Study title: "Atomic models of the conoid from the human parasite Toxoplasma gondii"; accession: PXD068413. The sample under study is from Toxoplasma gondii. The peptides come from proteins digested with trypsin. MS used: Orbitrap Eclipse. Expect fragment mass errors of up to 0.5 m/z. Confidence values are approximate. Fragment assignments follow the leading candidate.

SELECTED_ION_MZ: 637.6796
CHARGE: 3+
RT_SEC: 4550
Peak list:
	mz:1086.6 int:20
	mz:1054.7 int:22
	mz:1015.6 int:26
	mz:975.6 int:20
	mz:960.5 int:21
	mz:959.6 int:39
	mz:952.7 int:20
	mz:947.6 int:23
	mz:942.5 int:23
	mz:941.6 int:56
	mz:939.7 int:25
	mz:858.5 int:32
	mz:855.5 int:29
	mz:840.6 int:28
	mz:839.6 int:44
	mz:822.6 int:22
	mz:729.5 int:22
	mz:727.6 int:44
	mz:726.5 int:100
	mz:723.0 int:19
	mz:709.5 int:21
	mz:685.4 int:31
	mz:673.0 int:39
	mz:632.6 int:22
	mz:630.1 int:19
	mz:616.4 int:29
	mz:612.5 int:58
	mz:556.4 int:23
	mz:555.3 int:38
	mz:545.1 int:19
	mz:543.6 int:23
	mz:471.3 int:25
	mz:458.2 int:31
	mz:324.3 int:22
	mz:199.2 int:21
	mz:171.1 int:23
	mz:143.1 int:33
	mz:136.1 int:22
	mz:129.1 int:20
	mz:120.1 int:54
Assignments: 458.2 y4, 555.3 y5, 612.5 y6, 726.5 y7, 839.6 y8, 952.7 y9, 324.3 b3, 616.4 b5, 729.5 b6, 858.5 b7, 959.6 b8, 129.1 y1-H2O, 709.5 y7-NH3, 822.6 y8-NH3, 471.3 b8-H2O(2+), 136.1 Y immonium, 840.6 y8+i, 960.5 b8+i
Putative peptide: VSHEYLETLLNGPPTLK - almost certain
Mods: none | Formula: C87H139N21O27 | Calculated mass: 1910.0149 Da | Share of listed intensity explained: 49% | Bonds covered: 10 of 16 | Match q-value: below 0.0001 | Protein: DHHC zinc finger domain-containing protein (TGME49_293730, A0A125YY95) | Protein positions: 571-587 | Taxon: Toxoplasma gondii | Precursor neutral mass: 1910.017 Da | Stretches of unproven order: V1-H3, E4-Y5, P14-K17